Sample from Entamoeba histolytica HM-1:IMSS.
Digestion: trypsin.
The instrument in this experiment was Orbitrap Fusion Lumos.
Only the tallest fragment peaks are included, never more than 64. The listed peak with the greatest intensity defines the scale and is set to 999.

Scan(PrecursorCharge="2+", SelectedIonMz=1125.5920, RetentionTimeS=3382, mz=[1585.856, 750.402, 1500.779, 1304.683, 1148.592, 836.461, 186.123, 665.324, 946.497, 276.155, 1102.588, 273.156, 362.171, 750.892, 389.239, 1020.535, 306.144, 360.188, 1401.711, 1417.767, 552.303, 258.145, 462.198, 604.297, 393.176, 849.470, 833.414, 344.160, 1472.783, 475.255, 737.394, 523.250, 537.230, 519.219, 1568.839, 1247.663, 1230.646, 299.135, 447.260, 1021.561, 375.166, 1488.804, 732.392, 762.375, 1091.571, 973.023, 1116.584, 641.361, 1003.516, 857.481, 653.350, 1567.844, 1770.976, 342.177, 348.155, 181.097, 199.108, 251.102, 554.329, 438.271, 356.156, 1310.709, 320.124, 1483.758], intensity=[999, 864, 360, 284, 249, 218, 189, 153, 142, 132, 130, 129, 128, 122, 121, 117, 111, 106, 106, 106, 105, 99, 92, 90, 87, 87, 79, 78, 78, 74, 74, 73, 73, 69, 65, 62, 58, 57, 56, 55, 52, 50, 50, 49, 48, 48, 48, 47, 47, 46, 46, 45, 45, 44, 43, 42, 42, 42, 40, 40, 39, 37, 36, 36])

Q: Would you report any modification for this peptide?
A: No, none to report.

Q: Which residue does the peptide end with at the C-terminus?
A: K, lysine.

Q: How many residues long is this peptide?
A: 23 amino acid residues.

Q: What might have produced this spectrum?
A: AAYSSGKPALGVGAGNVPTYIEK, probability 99%

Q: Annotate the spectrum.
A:
m/z 1585.856: y16
m/z 750.402: y6
m/z 1500.779: b17
m/z 1304.683: y13
m/z 1148.592: y11
m/z 186.123: GK internal
m/z 665.324: b7
m/z 946.497: b10
m/z 276.155: y2
m/z 1102.588: b12
m/z 273.156: SGK internal
m/z 362.171: PTY internal
m/z 750.892: b17++
m/z 389.239: y3
m/z 1020.535: y9
m/z 306.144: b3
m/z 360.188: SSGK internal
m/z 1401.711: b16
m/z 1417.767: y14
m/z 552.303: y4
m/z 258.145: y2-H2O
m/z 462.198: b5-H2O
m/z 604.297: PTYIE internal
m/z 393.176: b4
m/z 849.470: y7
m/z 833.414: b9
m/z 344.160: PTY-H2O internal
m/z 1472.783: a17
m/z 475.255: PTYI internal
m/z 537.230: b6
m/z 519.219: b6-H2O
m/z 1568.839: y16-NH3
m/z 1247.663: y12
m/z 1230.646: b14
m/z 375.166: b4-H2O
m/z 1488.804: y15
m/z 732.392: y6-H2O
m/z 762.375: b8
m/z 1091.571: y10
m/z 973.023: y20++
m/z 1116.584: precursor-H2O++
m/z 1003.516: b11
m/z 857.481: y17++
m/z 653.350: y5
m/z 1567.844: y16-H2O
m/z 1770.976: y18
m/z 342.177: AGNV internal
m/z 181.097: PT-H2O internal
m/z 199.108: PT internal
m/z 251.102: YS internal
m/z 438.271: PALGV internal
m/z 1483.758: b17-NH3